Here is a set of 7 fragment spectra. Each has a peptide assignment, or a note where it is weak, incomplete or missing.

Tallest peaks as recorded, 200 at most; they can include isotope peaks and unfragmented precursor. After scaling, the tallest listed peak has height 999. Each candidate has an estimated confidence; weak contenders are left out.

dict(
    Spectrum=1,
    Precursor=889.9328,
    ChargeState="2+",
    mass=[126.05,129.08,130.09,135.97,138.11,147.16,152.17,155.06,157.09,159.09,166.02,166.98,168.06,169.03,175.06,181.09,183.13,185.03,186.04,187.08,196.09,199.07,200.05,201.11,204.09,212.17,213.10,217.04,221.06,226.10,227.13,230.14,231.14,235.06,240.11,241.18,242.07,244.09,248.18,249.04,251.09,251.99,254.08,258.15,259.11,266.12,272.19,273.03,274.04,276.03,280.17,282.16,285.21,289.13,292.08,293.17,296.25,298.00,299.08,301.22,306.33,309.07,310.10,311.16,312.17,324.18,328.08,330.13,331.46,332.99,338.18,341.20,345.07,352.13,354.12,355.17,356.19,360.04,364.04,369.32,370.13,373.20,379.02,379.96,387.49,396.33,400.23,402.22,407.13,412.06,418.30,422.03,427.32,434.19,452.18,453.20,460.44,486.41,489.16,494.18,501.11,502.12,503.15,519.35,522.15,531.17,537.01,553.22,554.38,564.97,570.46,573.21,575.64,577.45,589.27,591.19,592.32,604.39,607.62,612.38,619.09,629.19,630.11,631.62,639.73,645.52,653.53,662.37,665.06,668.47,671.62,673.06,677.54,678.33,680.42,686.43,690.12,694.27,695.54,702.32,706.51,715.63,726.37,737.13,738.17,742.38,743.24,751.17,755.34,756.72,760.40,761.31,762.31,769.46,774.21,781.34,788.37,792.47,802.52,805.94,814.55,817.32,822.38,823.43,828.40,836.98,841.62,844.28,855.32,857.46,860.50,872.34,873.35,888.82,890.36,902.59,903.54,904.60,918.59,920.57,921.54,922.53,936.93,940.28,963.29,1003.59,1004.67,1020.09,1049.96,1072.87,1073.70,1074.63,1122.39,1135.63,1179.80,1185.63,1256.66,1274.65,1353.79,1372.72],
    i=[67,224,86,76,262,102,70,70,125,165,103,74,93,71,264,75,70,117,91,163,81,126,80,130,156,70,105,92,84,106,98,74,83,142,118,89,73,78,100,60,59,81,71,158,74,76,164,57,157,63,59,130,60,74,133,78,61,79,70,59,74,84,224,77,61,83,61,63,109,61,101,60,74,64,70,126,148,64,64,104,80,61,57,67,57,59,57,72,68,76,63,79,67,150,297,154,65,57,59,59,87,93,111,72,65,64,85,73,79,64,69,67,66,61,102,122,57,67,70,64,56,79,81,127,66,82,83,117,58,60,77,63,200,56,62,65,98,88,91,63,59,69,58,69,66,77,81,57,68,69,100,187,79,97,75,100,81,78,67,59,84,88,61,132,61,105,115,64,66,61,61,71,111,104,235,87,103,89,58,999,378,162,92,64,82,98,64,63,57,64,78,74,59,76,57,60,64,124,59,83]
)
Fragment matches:
- 175.06: y1 +R
- 289.13: y2 +N
- 402.22: y3 +L
- 612.38: y5 +PL
- 726.37: y6 +N
- 823.43: y7 +P
- 920.57: y8 +P
- 1372.72: y12
- 310.10: b3 +ATH
- 407.13: b4 +P
- 591.19: b6 +PS
- 157.09: y1-18
- 1003.59: y9-98
- 1274.65: y12-98
- 155.06: b2-18
- 292.08: b3-18
- 573.21: b6-18
- 761.31: b8-98
- 282.16: a3
- 592.32: b6 M+1
- 762.31: b8-98 M+1
- 921.54: y8 M+1
- 1004.67: y9-98 M+1
Proposed peptide: ATHPPSST[+79.9663]PPNPLLNR (medium, 80%); or ATHPPSS[+79.9663]TPPNPLLNR (very low, 10%); or ATHPPS[+79.9663]STPPNPLLNR (very low, 5%)
The peaks do not settle the modification site.

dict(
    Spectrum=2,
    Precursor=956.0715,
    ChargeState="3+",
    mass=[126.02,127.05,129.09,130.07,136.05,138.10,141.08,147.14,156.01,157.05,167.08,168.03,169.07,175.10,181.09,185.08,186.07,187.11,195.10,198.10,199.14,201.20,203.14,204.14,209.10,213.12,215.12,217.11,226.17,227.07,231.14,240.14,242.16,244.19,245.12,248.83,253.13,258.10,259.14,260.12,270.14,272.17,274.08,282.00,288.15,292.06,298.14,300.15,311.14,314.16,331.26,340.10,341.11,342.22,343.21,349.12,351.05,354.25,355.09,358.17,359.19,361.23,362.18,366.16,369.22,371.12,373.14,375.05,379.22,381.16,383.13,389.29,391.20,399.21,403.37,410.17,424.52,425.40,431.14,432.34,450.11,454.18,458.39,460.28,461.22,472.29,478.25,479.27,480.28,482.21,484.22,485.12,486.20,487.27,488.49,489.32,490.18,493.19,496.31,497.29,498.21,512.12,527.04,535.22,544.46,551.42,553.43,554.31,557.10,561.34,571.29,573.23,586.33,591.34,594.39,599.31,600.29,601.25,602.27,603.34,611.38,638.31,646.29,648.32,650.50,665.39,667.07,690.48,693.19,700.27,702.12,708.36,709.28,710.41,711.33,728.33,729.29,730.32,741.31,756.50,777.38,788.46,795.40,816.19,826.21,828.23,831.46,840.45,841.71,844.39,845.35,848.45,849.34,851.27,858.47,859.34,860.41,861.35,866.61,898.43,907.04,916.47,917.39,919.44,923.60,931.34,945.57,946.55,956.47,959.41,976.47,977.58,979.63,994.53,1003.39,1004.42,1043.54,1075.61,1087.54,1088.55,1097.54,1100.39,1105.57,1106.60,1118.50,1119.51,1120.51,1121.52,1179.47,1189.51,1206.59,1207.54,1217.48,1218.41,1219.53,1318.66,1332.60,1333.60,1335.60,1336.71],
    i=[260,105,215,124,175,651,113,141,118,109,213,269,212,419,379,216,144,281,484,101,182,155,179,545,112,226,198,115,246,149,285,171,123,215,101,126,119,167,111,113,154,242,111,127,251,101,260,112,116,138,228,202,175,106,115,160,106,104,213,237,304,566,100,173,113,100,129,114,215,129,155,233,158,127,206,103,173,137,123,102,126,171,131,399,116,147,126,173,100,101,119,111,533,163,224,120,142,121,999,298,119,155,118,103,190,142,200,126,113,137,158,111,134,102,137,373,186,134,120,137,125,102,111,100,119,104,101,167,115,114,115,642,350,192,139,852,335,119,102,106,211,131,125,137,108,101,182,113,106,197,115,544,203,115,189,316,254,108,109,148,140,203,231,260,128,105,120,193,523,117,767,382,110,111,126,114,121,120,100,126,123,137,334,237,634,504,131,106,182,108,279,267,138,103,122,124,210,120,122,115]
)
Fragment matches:
- 175.10: y1 +R
- 288.15: y2 +L
- 359.19: y3 +A
- 496.31: y4 +H
- 611.38: y5 +D
- 708.36: y6 +P
- 195.10: b2 +HG
- 358.17: b3 +Y
- 486.20: b4 +Q
- 599.31: b5 +L
- 728.33: b6 +E
- 859.34: b7 +M
- 1003.39: b9 +GS
- 1118.50: b10 +D
- 1217.48: b11 +V
- 1332.60: b12 +D
- 777.38: y7-98
- 848.45: y8-98
- 919.44: y9-98
- 460.28: y9-98^2
- 1105.57: y11-98
- 1206.59: y12-98
- 340.10: b3-18
- 1100.39: b10-18
- 167.08: a2
- 916.47: b8 or b17-18^2
- 136.05: imm(Y)
- 487.27: b4 M+1
- 497.29: y4 M+1
- 600.29: b5 M+1
- 709.28: y6 M+1
- 729.29: b6 M+1
- 849.34: y8-98 M+1
- 1106.60: y11-98 M+1
- 1119.51: b10 M+1
- 1207.54: y12-98 M+1
- 1218.41: b11 M+1
- 1333.60: b12 M+1
Proposed peptide: HGYQLEMGSDVDTETEGAAS[+79.9663]PDHALR (high, 99%)
Backbone bonds with an ion: 16 of 25 | Order not fixed by the main ion series: H1-G2, G8-S9, T13-S20

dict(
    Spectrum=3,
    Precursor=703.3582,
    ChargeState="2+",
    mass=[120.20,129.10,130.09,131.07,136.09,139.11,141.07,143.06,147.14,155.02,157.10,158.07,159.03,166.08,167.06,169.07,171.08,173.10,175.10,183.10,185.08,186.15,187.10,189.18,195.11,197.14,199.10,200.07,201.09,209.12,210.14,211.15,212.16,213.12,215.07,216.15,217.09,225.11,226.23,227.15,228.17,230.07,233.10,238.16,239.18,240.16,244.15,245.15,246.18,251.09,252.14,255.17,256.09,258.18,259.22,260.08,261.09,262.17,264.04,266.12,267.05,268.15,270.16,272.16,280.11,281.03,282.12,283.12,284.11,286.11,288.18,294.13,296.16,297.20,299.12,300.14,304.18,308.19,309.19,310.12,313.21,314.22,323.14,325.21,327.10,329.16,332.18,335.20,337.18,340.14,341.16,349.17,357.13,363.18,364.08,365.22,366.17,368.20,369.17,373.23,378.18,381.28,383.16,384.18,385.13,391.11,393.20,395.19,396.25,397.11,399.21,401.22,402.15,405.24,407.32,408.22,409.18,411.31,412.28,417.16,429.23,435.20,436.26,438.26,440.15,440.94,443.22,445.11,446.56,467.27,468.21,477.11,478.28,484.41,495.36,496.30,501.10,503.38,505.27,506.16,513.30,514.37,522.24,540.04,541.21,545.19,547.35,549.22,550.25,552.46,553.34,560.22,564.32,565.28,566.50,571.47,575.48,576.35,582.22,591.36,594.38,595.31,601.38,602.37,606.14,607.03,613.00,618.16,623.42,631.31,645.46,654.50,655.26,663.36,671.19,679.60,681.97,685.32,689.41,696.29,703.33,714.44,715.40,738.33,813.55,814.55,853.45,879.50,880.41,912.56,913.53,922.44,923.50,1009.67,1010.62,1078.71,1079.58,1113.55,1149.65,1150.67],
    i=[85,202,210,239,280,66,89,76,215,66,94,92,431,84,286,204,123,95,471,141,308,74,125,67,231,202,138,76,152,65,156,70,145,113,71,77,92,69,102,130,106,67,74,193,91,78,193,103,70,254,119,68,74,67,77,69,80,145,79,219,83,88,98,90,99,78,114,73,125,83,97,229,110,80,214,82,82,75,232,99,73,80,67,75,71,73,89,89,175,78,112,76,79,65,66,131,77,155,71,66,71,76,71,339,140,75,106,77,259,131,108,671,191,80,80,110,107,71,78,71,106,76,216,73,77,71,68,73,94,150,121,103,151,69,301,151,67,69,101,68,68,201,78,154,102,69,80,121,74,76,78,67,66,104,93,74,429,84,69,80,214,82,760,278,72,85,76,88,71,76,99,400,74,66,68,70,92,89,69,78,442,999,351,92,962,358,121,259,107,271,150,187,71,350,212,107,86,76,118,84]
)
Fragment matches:
- 175.10: y1 +R
- 304.18: y2 +E
- 401.22: y3 +P
- 514.37: y4 +I
- 601.38: y5 +S
- 714.44: y6 +I
- 813.55: y7 +V
- 912.56: y8 +V
- 1009.67: y9 +P
- 159.03: b2 +SA
- 230.07: b3 +A
- 397.11: b4 +S[+79.9663]
- 157.10: y1-18
- 384.18: y3-17
- 1078.71: y10-98
- 1149.65: y11-98
- 575.48: y11-98^2
- 141.07: b2-18
- 212.16: b3-18
- 299.12: b4-98
- 396.25: b5-98
- 495.36: b6-98
- 594.38: b7-98
- 131.07: a2
- 654.50: p-98^2
- 402.15: y3 M+1
- 595.31: b7-98 M+1
- 602.37: y5 M+1
- 715.40: y6 M+1
- 814.55: y7 M+1
- 913.53: y8 M+1
- 1010.62: y9 M+1
- 1079.58: y10-98 M+1
- 1150.67: y11-98 M+1
Proposed peptide: SAAS[+79.9663]PVVISIPER (fairly high, 95%)
Backbone bonds with an ion: 11 of 12 | Order not fixed by the main ion series: S1-A2

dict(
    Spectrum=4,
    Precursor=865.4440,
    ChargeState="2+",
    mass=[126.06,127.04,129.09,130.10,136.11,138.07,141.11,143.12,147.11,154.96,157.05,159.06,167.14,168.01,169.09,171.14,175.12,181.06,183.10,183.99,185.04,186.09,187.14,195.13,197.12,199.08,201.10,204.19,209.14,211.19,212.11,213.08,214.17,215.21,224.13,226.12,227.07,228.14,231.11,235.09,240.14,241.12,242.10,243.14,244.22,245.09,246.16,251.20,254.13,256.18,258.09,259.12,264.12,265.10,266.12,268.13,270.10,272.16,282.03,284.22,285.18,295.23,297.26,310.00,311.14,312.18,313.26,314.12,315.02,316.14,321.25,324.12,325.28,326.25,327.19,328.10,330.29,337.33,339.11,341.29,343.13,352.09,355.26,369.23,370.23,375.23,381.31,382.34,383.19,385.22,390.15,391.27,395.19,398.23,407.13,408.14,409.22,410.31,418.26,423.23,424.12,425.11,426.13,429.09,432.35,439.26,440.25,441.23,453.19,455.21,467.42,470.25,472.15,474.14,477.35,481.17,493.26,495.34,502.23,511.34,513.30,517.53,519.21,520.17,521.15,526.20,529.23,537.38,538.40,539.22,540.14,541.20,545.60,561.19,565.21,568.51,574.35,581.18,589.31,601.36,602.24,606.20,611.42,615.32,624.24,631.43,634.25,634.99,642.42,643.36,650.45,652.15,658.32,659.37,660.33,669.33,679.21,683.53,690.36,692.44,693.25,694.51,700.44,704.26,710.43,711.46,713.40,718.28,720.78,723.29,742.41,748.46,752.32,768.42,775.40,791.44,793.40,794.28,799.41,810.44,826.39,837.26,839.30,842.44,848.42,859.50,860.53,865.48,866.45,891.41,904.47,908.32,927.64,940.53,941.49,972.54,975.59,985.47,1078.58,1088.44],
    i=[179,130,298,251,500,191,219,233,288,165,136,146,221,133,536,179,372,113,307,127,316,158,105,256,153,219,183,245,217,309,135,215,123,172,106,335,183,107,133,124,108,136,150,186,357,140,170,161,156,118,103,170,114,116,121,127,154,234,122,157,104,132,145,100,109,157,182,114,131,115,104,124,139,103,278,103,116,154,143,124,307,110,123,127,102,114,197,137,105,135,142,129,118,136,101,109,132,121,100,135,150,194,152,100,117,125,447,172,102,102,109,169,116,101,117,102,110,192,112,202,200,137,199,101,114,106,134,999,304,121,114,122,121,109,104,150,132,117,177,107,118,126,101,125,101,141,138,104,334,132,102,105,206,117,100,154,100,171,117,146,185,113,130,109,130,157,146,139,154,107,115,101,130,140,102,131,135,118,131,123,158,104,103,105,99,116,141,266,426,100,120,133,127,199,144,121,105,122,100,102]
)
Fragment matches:
- 147.11: y1 +K
- 246.16: y2 +V
- 343.13: y3 +P
- 440.25: y4 +P
- 537.38: y5 +P
- 704.26: y6 +S[+79.9663]
- 791.44: y7 +S
- 904.47: y8 +L
- 975.59: y9 +A
- 211.19: b2 +LP
- 513.30: b6
- 642.42: b7 +E
- 826.39: b9 +LA
- 129.09: y1-18
- 325.28: y3-18
- 321.25: b4-18
- 183.10: a2
- 398.23: a5
- 441.23: y4 M+1
- 538.40: y5 M+1
- 643.36: b7 M+1
Proposed peptide: LPAGSSELALSS[+79.9663]PPPVK (medium, 70%); or LPAGSSELALS[+79.9663]SPPPVK (very low, 30%)
The peaks do not settle the modification site.

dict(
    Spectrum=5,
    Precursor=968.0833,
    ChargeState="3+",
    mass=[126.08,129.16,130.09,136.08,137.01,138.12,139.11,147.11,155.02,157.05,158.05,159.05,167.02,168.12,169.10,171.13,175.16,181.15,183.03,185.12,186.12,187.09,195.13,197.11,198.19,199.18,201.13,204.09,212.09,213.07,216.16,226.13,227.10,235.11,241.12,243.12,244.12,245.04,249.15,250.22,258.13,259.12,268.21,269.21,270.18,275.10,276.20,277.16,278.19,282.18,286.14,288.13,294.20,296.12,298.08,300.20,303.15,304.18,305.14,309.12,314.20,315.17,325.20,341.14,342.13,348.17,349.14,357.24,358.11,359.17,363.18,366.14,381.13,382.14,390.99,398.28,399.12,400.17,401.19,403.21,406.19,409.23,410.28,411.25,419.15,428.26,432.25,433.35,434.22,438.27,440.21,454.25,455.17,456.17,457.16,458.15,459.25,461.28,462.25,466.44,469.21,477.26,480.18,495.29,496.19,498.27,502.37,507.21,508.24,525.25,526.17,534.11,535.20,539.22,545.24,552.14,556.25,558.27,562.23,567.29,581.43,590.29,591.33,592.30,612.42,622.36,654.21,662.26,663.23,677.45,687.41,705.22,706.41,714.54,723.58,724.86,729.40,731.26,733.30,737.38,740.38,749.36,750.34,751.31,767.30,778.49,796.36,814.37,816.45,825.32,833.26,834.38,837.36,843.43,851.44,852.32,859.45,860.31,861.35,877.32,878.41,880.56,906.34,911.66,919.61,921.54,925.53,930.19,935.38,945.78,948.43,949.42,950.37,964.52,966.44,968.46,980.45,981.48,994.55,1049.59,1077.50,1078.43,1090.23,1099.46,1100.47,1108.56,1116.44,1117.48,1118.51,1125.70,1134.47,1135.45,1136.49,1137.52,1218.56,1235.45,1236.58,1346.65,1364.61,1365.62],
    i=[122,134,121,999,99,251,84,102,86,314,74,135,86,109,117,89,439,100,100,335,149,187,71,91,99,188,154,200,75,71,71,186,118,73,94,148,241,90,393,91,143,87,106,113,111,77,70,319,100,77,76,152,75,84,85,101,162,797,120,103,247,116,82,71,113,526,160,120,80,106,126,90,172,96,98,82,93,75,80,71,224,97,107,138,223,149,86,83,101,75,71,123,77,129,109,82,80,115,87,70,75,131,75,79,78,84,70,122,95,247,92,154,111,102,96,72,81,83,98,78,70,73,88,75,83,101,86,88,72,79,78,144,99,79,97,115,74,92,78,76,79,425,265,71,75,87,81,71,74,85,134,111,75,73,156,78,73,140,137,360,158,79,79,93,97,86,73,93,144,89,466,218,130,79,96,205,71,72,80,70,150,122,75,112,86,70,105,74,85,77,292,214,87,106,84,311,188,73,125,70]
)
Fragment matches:
- 175.16: y1 +R
- 304.18: y2 +E
- 419.15: y3 +D
- 662.26: y5 +QD
- 749.36: y6 +S
- 877.32: y7 +Q
- 948.43: y8 +A
- 1134.47: y10 +GE
- 1235.45: y11 +T
- 185.12: b2 +AL
- 348.17: b3 +Y
- 461.28: b4 +L
- 590.29: b5 +E
- 687.41: b6 +P
- 286.14: y2-18
- 401.19: y3-18
- 731.26: y6-18
- 859.45: y7-18
- 860.31: y7-17
- 1116.44: y10-18
- 880.56: y16-98^2
- 964.52: b19-98^2
- 157.05: a2 or y1-18
- 1077.50: y9 or b20^2
- 1364.61: y12 or b25^2
- 136.08: imm(Y)
- 750.34: y6 M+1
- 878.41: y7 M+1
- 949.42: y8 M+1
- 1135.45: y10 M+1
- 1236.58: y11 M+1
Proposed peptide: ALYLEPSDGVS[+79.9663]PTQETGEAQSQDDER (medium, 70%); or ALYLEPS[+79.9663]DGVSPTQETGEAQSQDDER (very low, 20%); or ALYLEPSDGVSPT[+79.9663]QETGEAQSQDDER (very low, 10%)
The peaks do not settle the modification site.

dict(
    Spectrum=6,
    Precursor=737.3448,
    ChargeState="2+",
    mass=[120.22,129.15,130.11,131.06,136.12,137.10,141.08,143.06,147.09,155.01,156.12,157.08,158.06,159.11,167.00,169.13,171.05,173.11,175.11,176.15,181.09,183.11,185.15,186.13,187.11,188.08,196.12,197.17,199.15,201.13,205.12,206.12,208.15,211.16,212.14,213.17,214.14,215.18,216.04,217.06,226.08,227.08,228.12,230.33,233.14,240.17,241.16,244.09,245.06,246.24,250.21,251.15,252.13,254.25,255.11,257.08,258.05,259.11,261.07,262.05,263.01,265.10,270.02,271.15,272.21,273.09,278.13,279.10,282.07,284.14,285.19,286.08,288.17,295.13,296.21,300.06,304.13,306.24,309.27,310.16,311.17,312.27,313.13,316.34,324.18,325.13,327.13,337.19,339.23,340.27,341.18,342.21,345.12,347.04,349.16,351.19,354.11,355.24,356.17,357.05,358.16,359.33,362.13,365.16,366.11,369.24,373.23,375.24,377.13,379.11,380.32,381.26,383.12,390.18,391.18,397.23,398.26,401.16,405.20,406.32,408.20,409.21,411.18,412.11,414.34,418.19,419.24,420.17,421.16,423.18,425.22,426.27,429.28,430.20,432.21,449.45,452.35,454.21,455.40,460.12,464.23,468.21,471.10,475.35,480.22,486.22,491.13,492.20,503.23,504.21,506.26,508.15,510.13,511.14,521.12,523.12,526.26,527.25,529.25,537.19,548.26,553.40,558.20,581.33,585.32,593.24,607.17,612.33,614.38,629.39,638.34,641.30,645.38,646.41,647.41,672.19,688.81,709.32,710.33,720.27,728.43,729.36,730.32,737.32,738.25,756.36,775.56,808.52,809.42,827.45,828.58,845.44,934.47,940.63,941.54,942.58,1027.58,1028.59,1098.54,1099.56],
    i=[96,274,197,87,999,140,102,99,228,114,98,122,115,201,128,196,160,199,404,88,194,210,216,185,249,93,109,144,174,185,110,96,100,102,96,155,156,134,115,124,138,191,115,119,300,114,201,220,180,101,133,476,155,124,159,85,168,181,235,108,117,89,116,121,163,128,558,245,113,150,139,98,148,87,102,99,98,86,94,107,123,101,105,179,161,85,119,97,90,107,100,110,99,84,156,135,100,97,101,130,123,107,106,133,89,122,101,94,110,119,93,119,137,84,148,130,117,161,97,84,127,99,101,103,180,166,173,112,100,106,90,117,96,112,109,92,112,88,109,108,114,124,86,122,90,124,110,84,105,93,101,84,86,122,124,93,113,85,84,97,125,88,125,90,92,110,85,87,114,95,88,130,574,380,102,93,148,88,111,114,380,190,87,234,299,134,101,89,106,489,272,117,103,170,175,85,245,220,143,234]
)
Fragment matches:
- 175.11: y1 +R
- 288.17: y2 +L
- 548.26: y4 +EM
- 645.38: y5 +P
- 278.13: b2 +YN
- 349.16: b3 +A
- 827.45: y7-98
- 940.63: y8-98
- 1027.58: y9-98
- 1098.54: y10-98
- 261.07: b2-17
- 418.19: b4-18
- 250.21: a2
- 419.24: y3 or b4-17
- 828.58: y7-98 M+1
Proposed peptide: YNASLVT[+79.9663]PEMLR (high, 98%)
Backbone bonds with an ion: 6 of 11 | Order not fixed by the main ion series: Y1-N2, S4-T7, E9-M10

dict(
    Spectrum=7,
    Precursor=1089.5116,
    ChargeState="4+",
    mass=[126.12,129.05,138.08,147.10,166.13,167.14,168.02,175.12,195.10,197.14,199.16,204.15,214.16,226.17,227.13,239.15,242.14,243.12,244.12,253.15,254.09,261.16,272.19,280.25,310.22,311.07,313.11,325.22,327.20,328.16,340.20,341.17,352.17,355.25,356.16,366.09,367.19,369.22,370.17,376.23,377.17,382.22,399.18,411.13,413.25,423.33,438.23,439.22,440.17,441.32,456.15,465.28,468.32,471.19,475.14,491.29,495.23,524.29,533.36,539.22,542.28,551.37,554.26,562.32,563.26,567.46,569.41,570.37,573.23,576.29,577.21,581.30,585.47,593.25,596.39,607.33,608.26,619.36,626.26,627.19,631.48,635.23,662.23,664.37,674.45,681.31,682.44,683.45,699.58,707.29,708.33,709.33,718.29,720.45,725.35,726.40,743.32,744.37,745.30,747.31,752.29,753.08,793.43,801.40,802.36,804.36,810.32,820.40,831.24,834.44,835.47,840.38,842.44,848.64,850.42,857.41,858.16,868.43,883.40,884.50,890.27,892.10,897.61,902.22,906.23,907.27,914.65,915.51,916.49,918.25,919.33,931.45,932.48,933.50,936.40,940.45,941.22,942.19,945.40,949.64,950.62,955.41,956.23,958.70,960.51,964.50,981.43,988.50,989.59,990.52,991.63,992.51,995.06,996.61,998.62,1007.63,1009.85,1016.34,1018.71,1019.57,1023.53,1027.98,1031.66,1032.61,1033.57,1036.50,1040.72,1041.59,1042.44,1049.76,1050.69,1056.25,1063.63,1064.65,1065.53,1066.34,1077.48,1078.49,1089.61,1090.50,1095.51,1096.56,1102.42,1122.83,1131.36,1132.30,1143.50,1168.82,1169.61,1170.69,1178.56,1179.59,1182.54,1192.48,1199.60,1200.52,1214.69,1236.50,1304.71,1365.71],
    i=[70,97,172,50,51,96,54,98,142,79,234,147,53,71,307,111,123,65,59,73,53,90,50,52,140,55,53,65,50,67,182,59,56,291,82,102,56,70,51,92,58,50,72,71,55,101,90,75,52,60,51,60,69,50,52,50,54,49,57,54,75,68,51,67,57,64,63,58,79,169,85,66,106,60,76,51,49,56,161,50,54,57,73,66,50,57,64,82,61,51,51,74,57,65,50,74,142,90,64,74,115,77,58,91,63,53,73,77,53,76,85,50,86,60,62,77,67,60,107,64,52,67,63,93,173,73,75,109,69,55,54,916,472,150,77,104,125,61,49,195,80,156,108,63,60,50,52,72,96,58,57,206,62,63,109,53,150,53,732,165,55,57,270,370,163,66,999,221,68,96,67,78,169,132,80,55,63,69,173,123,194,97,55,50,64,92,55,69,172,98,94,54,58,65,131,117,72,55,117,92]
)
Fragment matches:
- 175.12: y1 +R
- 167.14: y3^2 +SA
- 491.29: y5 +AS
- 562.32: y6 +A
- 747.31: y8 +GQ
- 834.44: y9 +S
- 931.45: y10 +P
- 1032.61: y11 +T
- 1169.61: y12 +H
- 585.47: y12^2
- 1365.71: y14 +PV
- 683.45: y14^2
- 955.41: y18^2
- 227.13: b2 +LL
- 355.25: b3 +Q
- 468.32: b4 +L
- 569.41: b5 +T
- 682.44: b6 +L
- 1063.63: b9 +EHD
- 835.47: b15^2
- 801.40: y16-98^2
- 998.62: y20-98^2
- 199.16: a2
- 356.16: b3 M+1
- 932.48: y10 M+1
- 1033.57: y11 M+1
- 1064.65: b9 M+1
- 1170.69: y12 M+1
Proposed peptide: LLQLTLEHDPHDSLGHGPVSDPSPLS[+79.9663]S[+79.9663]PVHTPSGQAASSAR (low, 50%); or LLQLTLEHDPHDSLGHGPVSDPS[+79.9663]PLSS[+79.9663]PVHTPSGQAASSAR (very low, 30%); or LLQLTLEHDPHDSLGHGPVSDPS[+79.9663]PLS[+79.9663]SPVHTPSGQAASSAR (very low, 10%); or LLQLTLEHDPHDSLGHGPVS[+79.9663]DPSPLSS[+79.9663]PVHTPSGQAASSAR (very low, 5%)
The peaks do not settle the modification site.

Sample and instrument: Sample organism: Mus musculus. Tandem mass spectra were obtained on Orbitrap Fusion Lumos. Low-resolution MS/MS; allow 0.5 m/z on fragment masses.